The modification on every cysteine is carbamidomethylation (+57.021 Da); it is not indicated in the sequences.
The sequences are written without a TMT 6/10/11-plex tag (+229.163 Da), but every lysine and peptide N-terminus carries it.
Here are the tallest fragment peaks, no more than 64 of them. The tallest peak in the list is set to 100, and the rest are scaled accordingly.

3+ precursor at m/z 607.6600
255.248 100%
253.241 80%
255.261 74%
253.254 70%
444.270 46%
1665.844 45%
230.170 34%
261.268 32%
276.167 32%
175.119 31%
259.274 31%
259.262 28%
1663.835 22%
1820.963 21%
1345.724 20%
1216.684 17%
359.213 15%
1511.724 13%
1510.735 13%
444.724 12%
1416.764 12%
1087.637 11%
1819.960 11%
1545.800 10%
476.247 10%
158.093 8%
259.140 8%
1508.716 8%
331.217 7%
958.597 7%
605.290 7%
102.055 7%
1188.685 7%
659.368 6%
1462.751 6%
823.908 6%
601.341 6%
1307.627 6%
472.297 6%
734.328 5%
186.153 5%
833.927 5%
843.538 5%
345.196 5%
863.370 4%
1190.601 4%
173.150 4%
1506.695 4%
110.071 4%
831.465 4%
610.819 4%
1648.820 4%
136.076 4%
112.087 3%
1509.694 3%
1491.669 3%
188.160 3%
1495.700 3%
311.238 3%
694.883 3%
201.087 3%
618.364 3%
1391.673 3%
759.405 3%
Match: ELEKEEEAETR - confident, 99%
PTMs: only the fixed ones | Calculated monoisotopic mass: 1819.9569 Da | Precursor mass error: +0.7 ppm | Matched intensity: 30% | Source protein: Large ribosomal subunit protein mL64 (MGAL_10B008342, A0A8B6C9Q6) | Species: Mytilus galloprovincialis | Observed mass: 1819.958 Da | Order not fixed by the main ion series: none
Fragment annotation:
102.055: imm(E)
112.087: imm(R-NH3)
158.093: y1-NH3
175.119: y1
230.170: whole tag
259.140: y2-NH3
276.167: y2
331.217: a1
359.213: b1
472.297: b2
476.247: y4
601.341: b3
605.290: y5
610.819: y8²⁺
734.328: y6
863.370: y7
958.597: b4
1087.637: b5
1188.685: a6
1216.684: b6
1345.724: b7
1416.764: b8
1462.751: y10
1545.800: b9
1820.963: precursor

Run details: Source species: Mytilus galloprovincialis. Conditions of this sample: material: oocytes; multiplexed conditions: seawater control, DMSO 1.5 M, ethylene glycol 1.5 M, each cryoprotectant with flash freezing or monitored slow freezing; fraction: 1. Protease: trypsin. Data acquired on LTQ Orbitrap Elite.